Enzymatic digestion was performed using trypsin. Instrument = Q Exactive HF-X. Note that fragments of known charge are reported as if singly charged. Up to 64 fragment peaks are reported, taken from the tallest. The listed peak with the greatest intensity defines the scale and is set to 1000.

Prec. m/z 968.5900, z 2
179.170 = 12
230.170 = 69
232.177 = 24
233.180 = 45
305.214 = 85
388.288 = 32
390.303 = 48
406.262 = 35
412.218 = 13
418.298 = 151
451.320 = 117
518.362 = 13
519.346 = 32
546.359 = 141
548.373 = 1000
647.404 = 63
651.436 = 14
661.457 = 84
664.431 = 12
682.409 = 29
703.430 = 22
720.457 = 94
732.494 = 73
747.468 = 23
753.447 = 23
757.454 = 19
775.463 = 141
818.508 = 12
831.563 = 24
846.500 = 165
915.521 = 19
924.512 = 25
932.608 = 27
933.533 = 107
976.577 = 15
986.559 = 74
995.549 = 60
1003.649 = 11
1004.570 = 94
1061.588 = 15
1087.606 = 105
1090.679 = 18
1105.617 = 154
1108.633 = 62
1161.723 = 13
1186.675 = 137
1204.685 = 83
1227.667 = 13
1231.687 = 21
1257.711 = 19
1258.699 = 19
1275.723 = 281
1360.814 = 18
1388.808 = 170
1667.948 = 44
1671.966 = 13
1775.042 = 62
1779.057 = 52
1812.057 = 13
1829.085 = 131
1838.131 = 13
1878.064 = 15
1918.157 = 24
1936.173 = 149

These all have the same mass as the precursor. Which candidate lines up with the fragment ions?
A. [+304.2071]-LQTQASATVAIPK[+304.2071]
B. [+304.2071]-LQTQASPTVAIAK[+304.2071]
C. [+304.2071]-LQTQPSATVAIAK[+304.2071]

The peptide is [+304.2071]-LQTQASATVAIPK[+304.2071] (A). Matched ions (b and y): 20 for A, 10 for B and 6 for C.

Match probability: 99%
What each peak is: 451.320: y(1); 548.373: y(2); 661.457: y(3); 732.494: y(4); 831.563: y(5); 932.608: y(6); 1003.649: y(7); 1090.679: y(8); 1161.723: y(9); 418.298: b(1); 546.359: b(2); 647.404: b(3); 775.463: b(4); 846.500: b(5); 933.533: b(6); 1004.570: b(7); 1105.617: b(8); 1204.685: b(9); 1275.723: b(10); 1388.808: b(11); 757.454: b(4)-H2O; 915.521: b(6)-H2O; 986.559: b(7)-H2O; 1087.606: b(8)-H2O; 1186.675: b(9)-H2O; 1257.711: b(10)-H2O; 1258.699: b(10)-NH3; 390.303: a(1); 518.362: a(2); 747.468: a(4); 818.508: a(5); 976.577: a(7); 1360.814: a(11); 1936.173: parent; 305.214: tag ion